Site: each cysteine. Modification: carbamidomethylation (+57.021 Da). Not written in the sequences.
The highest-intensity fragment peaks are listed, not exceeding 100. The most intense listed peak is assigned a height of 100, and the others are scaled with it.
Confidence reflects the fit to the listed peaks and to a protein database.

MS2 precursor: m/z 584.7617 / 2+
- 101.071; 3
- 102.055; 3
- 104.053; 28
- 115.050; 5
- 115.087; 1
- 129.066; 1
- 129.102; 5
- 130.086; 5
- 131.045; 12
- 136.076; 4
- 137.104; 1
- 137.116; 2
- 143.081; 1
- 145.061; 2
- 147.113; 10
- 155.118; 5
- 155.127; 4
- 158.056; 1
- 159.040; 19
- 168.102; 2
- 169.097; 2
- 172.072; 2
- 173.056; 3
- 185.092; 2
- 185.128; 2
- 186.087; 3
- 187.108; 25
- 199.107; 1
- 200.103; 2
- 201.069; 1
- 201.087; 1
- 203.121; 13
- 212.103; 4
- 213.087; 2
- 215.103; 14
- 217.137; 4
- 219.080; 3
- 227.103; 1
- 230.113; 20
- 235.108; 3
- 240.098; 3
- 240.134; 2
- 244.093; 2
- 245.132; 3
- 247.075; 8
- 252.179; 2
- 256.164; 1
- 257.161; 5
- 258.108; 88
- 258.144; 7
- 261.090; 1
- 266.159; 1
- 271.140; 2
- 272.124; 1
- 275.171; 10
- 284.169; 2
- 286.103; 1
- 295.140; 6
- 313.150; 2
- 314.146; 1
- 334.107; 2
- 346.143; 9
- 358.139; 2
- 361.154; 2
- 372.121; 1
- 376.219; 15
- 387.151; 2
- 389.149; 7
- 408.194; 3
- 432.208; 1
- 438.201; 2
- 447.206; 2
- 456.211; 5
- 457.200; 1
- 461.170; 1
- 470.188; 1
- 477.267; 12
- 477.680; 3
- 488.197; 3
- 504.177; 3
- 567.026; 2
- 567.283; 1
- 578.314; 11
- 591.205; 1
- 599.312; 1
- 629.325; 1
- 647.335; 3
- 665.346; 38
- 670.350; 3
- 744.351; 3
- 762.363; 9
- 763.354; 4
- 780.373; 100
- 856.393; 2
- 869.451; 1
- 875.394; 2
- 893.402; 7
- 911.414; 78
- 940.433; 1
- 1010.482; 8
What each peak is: 147.11 -> y1+ +K, 275.17 -> y2+ +Q, 376.22 -> y3+ +T, 477.27 -> y4+ +T, 578.31 -> y5+ +T, 665.35 -> y6+ +S, 780.37 -> y7+ +D, 911.41 -> y8+ +M, 456.21 -> y8++, 1010.48 -> y9+ +V, 159.04 -> b1+ +[+43.0058]-D, 258.11 -> b2+ +V, 389.15 -> b3+ +M, 504.18 -> b4+ +D, 591.21 -> b5+ +S, 129.10 -> y1-H2O+, 130.09 -> y1-NH3+, 257.16 -> y2-H2O+, 258.14 -> y2-NH3+, 647.34 -> y6-H2O+, 762.36 -> y7-H2O+, 763.35 -> y7-NH3+, 893.40 -> y8-H2O+, 447.21 -> y8-H2O++, 240.10 -> b2-H2O+, 131.05 -> a1+, 230.11 -> a2+, 361.15 -> a3+, 219.08 -> MD-CO internal, 247.08 -> MD internal, 334.11 -> MDS internal, 346.14 -> VMD internal, 432.21 -> TTTQ internal, 101.07 -> Imm-Q, 104.05 -> Imm-M
Peptide candidates: {"[+43.0058]-DVMDSTTTQK": "near certain, 99%"}
Modified residues: carbamylation on the N-terminus; Molecular formula: C45H77N13O21S; Precursor error: +0.9 ppm; Matched intensity: 74%; Bonds covered: 9 of 9; Source protein: Pre-mRNA-processing-splicing factor 8 (PRPF8, Q6P2Q9); Protein positions: 1650-1659

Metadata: The sample under study is from Homo sapiens. The sample: material: cells; strain: 143B.TK- and its rho0 derivative (mixed); method: SILAC labelling, Q Exactive; silac mix: rho0 cells versus parental 143B.TK- cells. The digesting enzyme was trypsin. Fragment ions were generated by HCD.